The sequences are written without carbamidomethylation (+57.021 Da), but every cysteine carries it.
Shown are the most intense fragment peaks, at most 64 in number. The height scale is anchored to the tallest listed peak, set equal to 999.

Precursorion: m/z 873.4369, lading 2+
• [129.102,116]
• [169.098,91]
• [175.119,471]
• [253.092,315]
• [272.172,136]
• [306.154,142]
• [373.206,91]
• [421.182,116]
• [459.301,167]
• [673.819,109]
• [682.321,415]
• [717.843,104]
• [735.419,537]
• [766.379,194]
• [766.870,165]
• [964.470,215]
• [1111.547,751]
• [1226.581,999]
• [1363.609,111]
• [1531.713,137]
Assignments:
y1 175.119
y4 459.301
y6 735.419
y8 964.470
y9 1111.547
y10 1226.581
y11(2+) 682.321
y12(2+) 717.843
y13 1531.713
y13(2+) 766.379
y11-NH3(2+) 673.819
internal-PA 169.098
internal-HD 253.092
internal-PAH 306.154
internal-PAHD 421.182
Putative IDs:
#1 ITPAHDFNDFEVGKR (confidence 99%)
PTMs: none; Molecular formula: C78H116N22O24; Calculated monoisotopic mass: 1744.8533 Da; Error: +3.4 ppm; Share of listed intensity explained: 89%; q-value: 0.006; Order not fixed by the main ion series: I1-T2, N8-D9, F10-E11, V12-K14

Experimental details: Species: Hyphomicrobium sp. MC8b. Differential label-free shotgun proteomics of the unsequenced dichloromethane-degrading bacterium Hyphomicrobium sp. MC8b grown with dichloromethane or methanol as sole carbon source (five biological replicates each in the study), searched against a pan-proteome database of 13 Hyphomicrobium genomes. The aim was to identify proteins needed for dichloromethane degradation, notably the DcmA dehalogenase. Recorded for this sample: strain: MC8b; material: cells; medium: mineral minimal medium; time: exponential phase; genome: PRJEB40967. Proteolytic enzyme: trypsin. Recorded on Q Exactive HF.